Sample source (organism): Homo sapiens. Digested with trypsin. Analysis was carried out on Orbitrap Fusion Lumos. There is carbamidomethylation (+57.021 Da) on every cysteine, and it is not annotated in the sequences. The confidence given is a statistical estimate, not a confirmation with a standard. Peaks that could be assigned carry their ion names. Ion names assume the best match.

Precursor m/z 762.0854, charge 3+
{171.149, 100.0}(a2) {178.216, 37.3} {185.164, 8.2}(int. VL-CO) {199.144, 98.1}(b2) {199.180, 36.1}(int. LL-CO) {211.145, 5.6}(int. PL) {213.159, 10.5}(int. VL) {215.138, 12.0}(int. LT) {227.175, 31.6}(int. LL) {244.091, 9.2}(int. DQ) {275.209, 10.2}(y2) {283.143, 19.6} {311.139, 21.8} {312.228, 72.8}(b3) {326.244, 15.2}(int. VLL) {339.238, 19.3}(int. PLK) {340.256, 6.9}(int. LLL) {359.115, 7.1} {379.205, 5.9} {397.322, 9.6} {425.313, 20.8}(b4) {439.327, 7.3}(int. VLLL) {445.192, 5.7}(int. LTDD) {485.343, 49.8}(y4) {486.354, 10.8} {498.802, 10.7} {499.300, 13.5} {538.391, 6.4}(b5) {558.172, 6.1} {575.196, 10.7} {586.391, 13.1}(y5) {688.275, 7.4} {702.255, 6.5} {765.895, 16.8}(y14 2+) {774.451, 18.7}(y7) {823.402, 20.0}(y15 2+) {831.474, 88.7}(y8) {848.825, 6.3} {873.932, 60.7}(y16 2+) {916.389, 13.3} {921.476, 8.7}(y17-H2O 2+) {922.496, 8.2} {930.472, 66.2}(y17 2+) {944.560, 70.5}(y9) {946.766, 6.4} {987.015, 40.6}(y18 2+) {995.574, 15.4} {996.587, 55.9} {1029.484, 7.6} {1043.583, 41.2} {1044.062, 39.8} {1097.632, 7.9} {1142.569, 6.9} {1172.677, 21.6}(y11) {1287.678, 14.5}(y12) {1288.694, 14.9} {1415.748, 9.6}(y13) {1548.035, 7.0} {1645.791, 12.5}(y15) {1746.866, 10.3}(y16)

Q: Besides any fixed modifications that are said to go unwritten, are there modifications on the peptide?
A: No, none to report.

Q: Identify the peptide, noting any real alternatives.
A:
1) VVLLLTDDQDEVLGGMTPLKK - 0.99

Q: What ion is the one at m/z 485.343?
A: m/z 485.343 is identified as y4, representing the last 4 residues (PLKK), charge 1+.

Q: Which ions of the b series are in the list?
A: b2, b3, b4 and b5.

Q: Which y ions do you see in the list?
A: y2, y4, y5, y7, y8, y9, y11, y12, y13, y14, y15, y16, y17 and y18.